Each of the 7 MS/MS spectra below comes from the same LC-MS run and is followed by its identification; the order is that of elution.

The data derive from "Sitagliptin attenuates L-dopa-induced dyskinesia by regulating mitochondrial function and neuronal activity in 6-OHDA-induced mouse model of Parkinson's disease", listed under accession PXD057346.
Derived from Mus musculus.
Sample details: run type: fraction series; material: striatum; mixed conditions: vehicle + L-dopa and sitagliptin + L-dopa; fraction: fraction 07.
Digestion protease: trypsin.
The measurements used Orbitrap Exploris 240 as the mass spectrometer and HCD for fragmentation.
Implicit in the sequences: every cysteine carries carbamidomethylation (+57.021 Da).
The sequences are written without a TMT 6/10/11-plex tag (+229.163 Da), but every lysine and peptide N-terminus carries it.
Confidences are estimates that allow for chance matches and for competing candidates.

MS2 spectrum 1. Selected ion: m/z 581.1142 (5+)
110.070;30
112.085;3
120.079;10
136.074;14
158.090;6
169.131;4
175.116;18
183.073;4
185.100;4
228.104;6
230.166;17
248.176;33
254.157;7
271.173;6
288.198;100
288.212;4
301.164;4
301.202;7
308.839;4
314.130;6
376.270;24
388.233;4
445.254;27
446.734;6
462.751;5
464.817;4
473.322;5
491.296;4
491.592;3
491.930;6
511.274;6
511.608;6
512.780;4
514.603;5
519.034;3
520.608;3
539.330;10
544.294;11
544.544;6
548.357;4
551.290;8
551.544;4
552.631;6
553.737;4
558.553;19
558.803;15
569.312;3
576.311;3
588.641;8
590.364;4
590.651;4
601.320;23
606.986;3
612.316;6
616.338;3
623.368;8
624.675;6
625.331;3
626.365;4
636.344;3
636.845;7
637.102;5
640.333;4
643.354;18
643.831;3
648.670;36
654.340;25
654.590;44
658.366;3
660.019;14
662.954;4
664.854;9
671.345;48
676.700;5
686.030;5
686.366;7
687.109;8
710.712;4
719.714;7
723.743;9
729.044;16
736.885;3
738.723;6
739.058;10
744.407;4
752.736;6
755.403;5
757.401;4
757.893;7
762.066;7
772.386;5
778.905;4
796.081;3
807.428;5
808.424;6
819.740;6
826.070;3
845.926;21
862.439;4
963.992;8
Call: ASGPEPRPPARVETLREEVPTDLR [0.90]
What each peak is:
175.116: y1+
288.198: y2+
601.320: y5+
301.164: y5++
664.854: y11++
778.905: y13++
660.019: y17+++
744.407: y19+++
301.202: b1+
388.233: b2+
445.254: b3+
671.345: b5+
462.751: b7++
511.274: b8++
158.090: y1-NH3+
271.173: y2-NH3+
551.290: b9-NH3++
643.354: a5+
314.130: int PTD
112.085: imm(R-NH3)
230.166: cleaved tag

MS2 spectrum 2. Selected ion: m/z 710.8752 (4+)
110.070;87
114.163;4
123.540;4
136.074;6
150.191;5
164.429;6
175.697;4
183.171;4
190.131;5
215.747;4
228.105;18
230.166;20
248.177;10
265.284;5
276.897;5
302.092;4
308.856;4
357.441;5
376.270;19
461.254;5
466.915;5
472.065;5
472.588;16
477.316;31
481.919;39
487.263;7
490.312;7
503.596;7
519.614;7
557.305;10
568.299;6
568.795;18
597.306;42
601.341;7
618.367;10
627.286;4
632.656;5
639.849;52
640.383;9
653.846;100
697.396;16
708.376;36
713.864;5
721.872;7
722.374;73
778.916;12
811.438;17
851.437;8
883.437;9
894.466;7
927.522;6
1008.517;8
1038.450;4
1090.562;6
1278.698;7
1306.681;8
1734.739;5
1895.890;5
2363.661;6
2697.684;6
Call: AADRIHQDGIHILVNM[Oxidation]NGYTK [0.99]
What each peak is:
376.270: y1+
477.316: y2+
640.383: y3+
697.396: y4+
811.438: y5+
487.263: b3+
568.795: b8++
597.306: b9++
1306.681: b10+
653.846: b10++
722.374: b11++
481.919: b11+++
778.916: b12++
519.614: b12+++
557.305: b13+++
1008.517: y7-CH4SO+
1090.562: y17-H2O++
713.864: b11-NH3++
1278.698: a10+
110.070: imm(H)
136.074: imm(Y)
230.166: cleaved tag

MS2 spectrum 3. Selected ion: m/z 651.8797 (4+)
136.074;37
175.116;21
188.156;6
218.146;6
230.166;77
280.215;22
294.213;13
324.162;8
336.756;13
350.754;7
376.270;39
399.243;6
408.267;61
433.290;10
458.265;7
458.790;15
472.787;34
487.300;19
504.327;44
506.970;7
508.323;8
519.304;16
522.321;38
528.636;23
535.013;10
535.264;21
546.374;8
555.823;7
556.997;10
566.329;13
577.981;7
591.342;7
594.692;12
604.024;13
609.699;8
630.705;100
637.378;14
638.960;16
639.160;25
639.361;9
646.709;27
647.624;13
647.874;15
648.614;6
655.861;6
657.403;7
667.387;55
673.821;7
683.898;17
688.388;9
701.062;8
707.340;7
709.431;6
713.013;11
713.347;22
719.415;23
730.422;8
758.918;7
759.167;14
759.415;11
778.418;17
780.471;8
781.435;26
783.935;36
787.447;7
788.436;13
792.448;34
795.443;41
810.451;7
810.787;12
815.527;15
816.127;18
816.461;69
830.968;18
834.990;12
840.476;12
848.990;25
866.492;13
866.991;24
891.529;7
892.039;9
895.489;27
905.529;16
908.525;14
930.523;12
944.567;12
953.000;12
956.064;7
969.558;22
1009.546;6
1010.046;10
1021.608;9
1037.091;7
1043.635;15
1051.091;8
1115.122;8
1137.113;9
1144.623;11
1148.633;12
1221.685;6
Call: KIDEVPSRAELIQYQK [0.99]
What each peak is:
376.270: y1+
504.327: y2+
667.387: y3+
795.443: y4+
908.525: y5+
1021.608: y6+
1221.685: y8+
781.435: y11++
830.968: y12++
895.489: y13++
953.000: y14++
1009.546: y15++
294.213: b1++
350.754: b2++
815.527: b3+
408.267: b3++
944.567: b4+
472.787: b4++
1043.635: b5+
522.321: b5++
792.448: b10++
528.636: b10+++
848.990: b11++
566.329: b11+++
905.529: b12++
604.024: b12+++
969.558: b13++
646.709: b13+++
1051.091: b14++
701.062: b14+++
1115.122: b15++
487.300: y2-NH3+
778.418: y4-NH3+
683.898: b8-NH3++
719.415: b9-NH3++
783.935: b10-NH3++
840.476: b11-NH3++
647.624: p-NH3++++
136.074: imm(Y)
230.166: cleaved tag
647.874: p-NH3++++ isotope
1010.046: y15++ isotope

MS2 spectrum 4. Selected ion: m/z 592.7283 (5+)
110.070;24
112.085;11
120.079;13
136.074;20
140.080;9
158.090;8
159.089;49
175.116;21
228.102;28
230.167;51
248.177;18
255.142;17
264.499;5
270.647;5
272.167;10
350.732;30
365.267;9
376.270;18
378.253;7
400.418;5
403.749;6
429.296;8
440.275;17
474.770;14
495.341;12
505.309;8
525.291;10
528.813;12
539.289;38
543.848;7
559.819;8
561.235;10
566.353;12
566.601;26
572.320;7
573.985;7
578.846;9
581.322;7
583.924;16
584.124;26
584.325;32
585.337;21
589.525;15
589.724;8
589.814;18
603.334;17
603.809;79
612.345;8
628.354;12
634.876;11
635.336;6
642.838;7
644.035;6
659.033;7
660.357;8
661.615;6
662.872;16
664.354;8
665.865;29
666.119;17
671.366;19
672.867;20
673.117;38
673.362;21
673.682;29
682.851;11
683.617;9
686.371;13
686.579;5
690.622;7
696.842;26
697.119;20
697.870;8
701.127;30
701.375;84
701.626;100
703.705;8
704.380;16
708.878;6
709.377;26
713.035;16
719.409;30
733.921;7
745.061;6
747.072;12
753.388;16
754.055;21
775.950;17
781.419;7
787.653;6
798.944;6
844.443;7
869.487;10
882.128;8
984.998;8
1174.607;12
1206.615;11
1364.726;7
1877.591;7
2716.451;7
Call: ARYTLNEEWLLRENIEAKPR [0.99]
What each peak is:
175.116: y1+
272.167: y2+
350.732: y4++
528.813: y7++
585.337: y12+++
628.354: y13+++
671.366: y14+++
709.377: y15+++
747.072: y16+++
474.770: b6++
539.289: b7++
1206.615: b8+
603.809: b8++
696.842: b9++
753.388: b10++
635.336: b13+++
754.055: b16+++
158.090: y1-NH3+
255.142: y2-NH3+
584.325: y8-H2O++
662.872: y9-NH3++
719.409: y10-NH3++
775.950: y11-NH3++
440.275: b2-NH3+
603.334: b3-NH3+
704.380: b4-NH3+
112.085: imm(R-NH3)
136.074: imm(Y)
159.089: imm(W)
230.167: cleaved tag

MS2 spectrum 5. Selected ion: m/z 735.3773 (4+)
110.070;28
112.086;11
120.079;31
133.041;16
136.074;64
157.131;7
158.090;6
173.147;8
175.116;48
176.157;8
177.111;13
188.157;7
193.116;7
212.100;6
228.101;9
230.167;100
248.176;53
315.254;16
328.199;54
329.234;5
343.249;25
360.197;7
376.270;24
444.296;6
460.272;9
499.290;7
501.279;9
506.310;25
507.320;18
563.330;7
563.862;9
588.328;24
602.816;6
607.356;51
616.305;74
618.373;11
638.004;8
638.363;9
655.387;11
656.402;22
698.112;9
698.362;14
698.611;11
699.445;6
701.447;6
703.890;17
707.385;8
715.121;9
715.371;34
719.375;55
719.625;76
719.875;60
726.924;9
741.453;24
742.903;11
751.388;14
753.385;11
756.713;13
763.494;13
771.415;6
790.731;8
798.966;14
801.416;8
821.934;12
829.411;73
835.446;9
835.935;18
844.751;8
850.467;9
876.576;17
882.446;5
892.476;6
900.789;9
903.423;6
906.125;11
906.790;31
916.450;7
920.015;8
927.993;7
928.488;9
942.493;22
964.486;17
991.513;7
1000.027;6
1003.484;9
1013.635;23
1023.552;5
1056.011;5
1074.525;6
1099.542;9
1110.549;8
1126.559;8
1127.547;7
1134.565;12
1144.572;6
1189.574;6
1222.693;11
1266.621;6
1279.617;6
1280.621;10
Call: IYTPMEYKGELASYDM[Oxidation]QLRR [0.99]
What each peak is:
175.116: y1+
444.296: y3+
360.197: y5++
343.249: b1+
506.310: b2+
607.356: b3+
835.446: b5+
964.486: b6+
1127.547: b7+
742.903: b8++
771.415: b9++
835.935: b10++
892.476: b11++
927.993: b12++
1110.549: b15++
158.090: y1-NH3+
655.387: y5-CH4SO+
328.199: y5-CH4SO++
315.254: a1+
719.375: p-CH4SO++++
112.086: imm(R-NH3)
136.074: imm(Y)
230.167: cleaved tag
719.625: p-CH4SO++++ isotope
719.875: p-CH4SO++++ 2nd isotope
928.488: b12++ isotope

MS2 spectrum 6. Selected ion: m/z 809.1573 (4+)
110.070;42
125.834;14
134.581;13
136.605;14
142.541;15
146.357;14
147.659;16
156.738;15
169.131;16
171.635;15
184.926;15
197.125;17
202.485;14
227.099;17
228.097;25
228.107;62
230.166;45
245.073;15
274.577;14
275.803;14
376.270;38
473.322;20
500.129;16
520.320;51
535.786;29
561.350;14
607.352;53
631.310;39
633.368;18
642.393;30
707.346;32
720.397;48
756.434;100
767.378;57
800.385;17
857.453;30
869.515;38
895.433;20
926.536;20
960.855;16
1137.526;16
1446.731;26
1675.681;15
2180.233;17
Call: LGELNIGM[Oxidation]DSLGNEVPVLNQQCSGSK [0.90]
What each peak is:
376.270: y1+
520.320: y3+
607.352: y4+
767.378: y5+
895.433: y6+
1137.526: y8+
1446.731: y11+
642.393: b4+
756.434: b5+
869.515: b6+
926.536: b7+
230.166: cleaved tag

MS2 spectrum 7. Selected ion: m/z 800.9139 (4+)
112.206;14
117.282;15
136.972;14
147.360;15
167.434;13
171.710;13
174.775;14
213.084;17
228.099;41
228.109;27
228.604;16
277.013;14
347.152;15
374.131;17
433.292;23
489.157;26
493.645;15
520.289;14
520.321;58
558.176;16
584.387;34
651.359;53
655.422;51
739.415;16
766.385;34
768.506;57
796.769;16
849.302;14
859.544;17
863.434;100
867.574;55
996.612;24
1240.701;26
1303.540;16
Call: LLQALVEENIISPM[Oxidation]EDSPIPDMSGK [0.90]
What each peak is:
433.292: y2+
520.321: y3+
651.359: y4+
766.385: y5+
863.434: y6+
584.387: b3+
655.422: b4+
768.506: b5+
867.574: b6+
996.612: b7+
213.084: int PD
374.131: int PM[Oxidation]E
489.157: int PM[Oxidation]ED